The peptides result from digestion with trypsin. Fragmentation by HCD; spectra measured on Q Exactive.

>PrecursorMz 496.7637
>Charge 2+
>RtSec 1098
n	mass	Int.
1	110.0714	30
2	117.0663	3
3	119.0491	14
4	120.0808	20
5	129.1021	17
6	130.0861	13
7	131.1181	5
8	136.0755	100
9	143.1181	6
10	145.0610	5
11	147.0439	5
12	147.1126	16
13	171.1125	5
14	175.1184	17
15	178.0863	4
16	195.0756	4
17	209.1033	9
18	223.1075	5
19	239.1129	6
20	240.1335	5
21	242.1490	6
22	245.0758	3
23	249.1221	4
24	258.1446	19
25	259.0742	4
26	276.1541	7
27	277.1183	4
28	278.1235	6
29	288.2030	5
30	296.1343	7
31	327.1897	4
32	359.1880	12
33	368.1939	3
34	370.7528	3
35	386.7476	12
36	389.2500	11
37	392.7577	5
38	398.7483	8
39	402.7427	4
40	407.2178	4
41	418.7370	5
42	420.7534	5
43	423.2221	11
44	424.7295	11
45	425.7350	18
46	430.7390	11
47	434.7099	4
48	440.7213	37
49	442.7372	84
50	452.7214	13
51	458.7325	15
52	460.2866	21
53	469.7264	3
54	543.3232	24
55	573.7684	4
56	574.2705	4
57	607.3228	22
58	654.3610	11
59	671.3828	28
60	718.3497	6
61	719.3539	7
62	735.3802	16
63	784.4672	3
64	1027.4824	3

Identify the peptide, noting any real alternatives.
- SGLQM(ox)ATLR, probability 99%

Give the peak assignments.
y_1 = 175.1184; y_2 = 288.2030; y_3 = 389.2500; y_4 = 460.2866; y_5 = 607.3228; y_6 = 735.3802; y_6(2+) = 368.1939; b_2 = 145.0610; b_3 = 258.1446; y_5-CH4SO = 543.3232; y_6-CH4SO = 671.3828; y_6-NH3 = 718.3497; y_6-H2O(2+) = 359.1880; y_7-CH4SO = 784.4672; b_3-H2O = 240.1335; a_2 = 117.0663

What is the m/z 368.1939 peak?
Ion: y_6(2+). m/z: 368.1939. Corresponds to the last 6 residues (QMATLR), charge 2+.

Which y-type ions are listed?
y1, y2, y3, y4, y5 and y6.

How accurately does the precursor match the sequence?
Error in ppm: +0.8 (calculated m/z 496.7633).